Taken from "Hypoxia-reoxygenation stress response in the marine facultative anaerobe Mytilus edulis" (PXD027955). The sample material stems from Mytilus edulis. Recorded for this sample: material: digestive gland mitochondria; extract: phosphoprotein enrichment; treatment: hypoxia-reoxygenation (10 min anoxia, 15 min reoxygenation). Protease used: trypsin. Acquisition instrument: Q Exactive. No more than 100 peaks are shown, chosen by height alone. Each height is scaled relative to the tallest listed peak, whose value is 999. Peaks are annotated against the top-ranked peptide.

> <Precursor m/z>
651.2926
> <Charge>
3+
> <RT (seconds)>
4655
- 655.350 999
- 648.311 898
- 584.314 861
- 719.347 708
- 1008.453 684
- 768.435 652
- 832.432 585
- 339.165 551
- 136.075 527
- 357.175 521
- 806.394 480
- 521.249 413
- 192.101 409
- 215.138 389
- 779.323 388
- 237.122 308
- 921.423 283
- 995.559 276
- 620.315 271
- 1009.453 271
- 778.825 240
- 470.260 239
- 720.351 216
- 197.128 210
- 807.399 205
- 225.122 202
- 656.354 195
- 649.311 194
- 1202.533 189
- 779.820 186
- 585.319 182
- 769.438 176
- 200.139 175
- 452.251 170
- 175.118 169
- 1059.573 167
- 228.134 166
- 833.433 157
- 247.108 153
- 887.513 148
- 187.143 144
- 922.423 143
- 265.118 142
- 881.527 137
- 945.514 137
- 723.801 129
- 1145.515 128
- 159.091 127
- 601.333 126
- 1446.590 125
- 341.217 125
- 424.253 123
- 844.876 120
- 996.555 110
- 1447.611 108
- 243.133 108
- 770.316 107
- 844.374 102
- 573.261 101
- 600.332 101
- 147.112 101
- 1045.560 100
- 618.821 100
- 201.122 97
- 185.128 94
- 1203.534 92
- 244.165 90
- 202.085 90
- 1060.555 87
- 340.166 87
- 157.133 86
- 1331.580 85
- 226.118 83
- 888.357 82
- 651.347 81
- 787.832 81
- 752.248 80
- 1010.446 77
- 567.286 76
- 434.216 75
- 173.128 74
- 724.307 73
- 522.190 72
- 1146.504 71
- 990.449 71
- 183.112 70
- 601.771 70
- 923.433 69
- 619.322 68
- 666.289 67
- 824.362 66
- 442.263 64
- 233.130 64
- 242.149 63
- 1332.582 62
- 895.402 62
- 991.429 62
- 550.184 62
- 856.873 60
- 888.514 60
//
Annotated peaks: imm. Y (136.075), imm. W (159.091), y1 (175.118), a2 (237.122), b2-H2O (247.108), b2 (265.118), internal IQD (357.175), y3 (434.216), y4 (521.249), y9^2 (573.261), y10^2 (601.771), y5 (620.315), y11^2 (666.289), y12^2 (723.801), y12^2 M+1 (724.307), y13-H2O^2 (778.825), y13-NH3^2 (779.323), y13-NH3^2 M+1 (779.820), y13^2 (787.832), y6 (806.394), y6 M+1 (807.399), y14^2 (844.374), y14^2 M+1 (844.876), y7 (921.423), y7 M+1 (922.423), y7 M+2 (923.433), y8-H2O (990.449), y8-NH3 (991.429), y8 (1008.453), y8 M+1 (1009.453), y9 (1145.515), y10 (1202.533), y10 M+1 (1203.534), y11 (1331.580), y11 M+1 (1332.582), y12 (1446.590)
Top hit: YTIQDEGHSDWVSC[Carbamidomethyl]VR (confident)
Modified residues: carbamidomethylation on C14
Mass error: +1.5 ppm
Share of listed intensity explained: 37%
Bond coverage: 13 of 15
Observed mass: 1950.856 Da
Residues whose order the peaks leave open: Y1-T2, C14-V15